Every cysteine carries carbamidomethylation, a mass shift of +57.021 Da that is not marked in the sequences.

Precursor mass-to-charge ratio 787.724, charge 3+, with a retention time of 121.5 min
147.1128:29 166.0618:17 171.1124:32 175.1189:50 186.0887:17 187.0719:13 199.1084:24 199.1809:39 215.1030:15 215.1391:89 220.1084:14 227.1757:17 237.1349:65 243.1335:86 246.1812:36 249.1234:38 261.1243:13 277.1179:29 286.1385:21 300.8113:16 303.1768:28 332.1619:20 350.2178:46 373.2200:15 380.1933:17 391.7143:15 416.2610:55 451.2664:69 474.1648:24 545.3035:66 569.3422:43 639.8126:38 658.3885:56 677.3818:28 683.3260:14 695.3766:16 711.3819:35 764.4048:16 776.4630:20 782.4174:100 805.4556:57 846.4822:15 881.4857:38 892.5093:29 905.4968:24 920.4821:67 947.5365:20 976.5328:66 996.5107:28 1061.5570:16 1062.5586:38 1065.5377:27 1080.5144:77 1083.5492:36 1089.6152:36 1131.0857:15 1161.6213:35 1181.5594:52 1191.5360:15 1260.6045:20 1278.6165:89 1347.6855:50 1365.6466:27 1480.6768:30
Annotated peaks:
175.1189 → y1
303.1768 → y2
416.2610 → y3
545.3035 → y4
658.3885 → y5
805.4556 → y6
920.4821 → y7
1080.5144 → y8
1181.5594 → y9
1278.6165 → y10
639.8126 → y10 2+
1365.6466 → y11
683.3260 → y11 2+
1480.6768 → y12
237.1349 → b2
350.2178 → b3
451.2664 → b4
711.3819 → b6
782.4174 → b7
391.7143 → b7 2+
881.4857 → b8
996.5107 → b9
1083.5492 → b10
1260.6045 → y10-H2O
764.4048 → b7-H2O
1065.5377 → b10-H2O
171.1124 → internal AV
199.1084 → internal TP
215.1030 → internal VD
215.1391 → internal LT
261.1243 → internal PY
286.1385 → internal AVD
332.1619 → internal PYA
474.1648 → internal PTCD
Plausible peptides:
  VHLTPYAVDSPTCDFLELQR 0.99
Modifications: only the fixed ones
Formula: C105H161N27O33S
Monoisotopic mass: 2360.1471 Da
Matched intensity: 63%
Bond coverage: 17 of 19
From protein: Cell cycle and apoptosis regulator 2 (Ccar2, F1LM55)
Location: 226-245
Order taken from the database: V1-H2, P5-Y6
Likely also present: IEFEGQSVDFVDPNKQNLIAEVSTKDVK [z=4] - y1 147.1128, b2 243.1335, y2 246.1812, y6 677.3818, y8 905.4968, y9 976.5328, y10 1089.6152

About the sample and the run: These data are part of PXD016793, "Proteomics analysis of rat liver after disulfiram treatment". The sample was obtained from Rattus norvegicus. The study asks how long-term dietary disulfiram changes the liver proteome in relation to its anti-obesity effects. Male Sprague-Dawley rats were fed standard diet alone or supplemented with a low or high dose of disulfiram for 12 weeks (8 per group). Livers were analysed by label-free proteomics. Recorded for this sample: strain: Sprague-Dawley; material: liver; treatment: none (standard diet alone); dose: 0 mg/kg body weight; medium: standard diet; time: 12 weeks. The protein sample was treated with trypsin for digestion. Setup: Q Exactive, HCD.